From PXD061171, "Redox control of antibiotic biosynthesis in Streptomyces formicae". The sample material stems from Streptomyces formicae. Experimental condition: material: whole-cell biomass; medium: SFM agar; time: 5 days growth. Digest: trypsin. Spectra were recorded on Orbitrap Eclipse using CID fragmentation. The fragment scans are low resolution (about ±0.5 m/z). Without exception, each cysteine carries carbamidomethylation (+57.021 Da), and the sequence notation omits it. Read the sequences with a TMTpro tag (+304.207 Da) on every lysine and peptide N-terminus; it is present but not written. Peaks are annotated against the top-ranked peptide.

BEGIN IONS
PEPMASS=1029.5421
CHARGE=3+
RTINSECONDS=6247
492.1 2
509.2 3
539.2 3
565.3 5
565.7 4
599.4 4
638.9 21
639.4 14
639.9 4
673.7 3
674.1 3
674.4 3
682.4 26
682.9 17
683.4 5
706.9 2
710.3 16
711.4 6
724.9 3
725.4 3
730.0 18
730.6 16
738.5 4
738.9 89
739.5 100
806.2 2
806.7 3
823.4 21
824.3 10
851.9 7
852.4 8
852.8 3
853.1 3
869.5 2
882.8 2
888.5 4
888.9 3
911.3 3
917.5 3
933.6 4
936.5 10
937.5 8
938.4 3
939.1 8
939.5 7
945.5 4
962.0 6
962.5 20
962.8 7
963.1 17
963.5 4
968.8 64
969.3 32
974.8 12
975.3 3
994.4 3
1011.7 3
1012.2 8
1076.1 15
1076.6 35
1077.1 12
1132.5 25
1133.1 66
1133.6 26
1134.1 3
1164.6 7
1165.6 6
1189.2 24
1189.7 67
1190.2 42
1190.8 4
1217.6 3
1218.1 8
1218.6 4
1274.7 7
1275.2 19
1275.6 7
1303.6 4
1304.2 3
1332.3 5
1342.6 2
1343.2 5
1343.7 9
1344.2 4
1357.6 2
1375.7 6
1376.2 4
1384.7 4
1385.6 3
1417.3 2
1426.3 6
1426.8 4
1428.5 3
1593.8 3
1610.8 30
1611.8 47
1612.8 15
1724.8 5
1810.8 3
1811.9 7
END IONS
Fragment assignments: 738.9 (b11^2) | 1133.1 (b18^2) | 1610.8 (y16) | 682.4 (b10^2) | 1189.2 (b19^2) | 638.9 (b9^2) | 823.4 (y9) | 962.5 (b15^2) | 1275.2 (b21^2) | 710.3 (y8) | 1076.1 (b17^2) | 824.3 (y9 M+1) | 936.5 (y10) | 1218.1 (b20^2) | 1164.6 (y12) | 1165.6 (y12 M+1) | 711.4 (y8 M+1) | 1384.7 (y14) | 539.2 (y6) | 1385.6 (y14 M+1)
Match: VREGVGNLFSLPEGYEVILGNGGSTAF
Estimated confidence: confident, 99%
Mods: only the fixed ones | Elemental formula: C133[13C]7H217N33[15N]2O43 | Explained intensity: 33% | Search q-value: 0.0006 | Source protein: Phosphoserine aminotransferase (serC, A0A291QAX7) | Protein positions: 56-82 | Precursor neutral mass: 3085.604 Da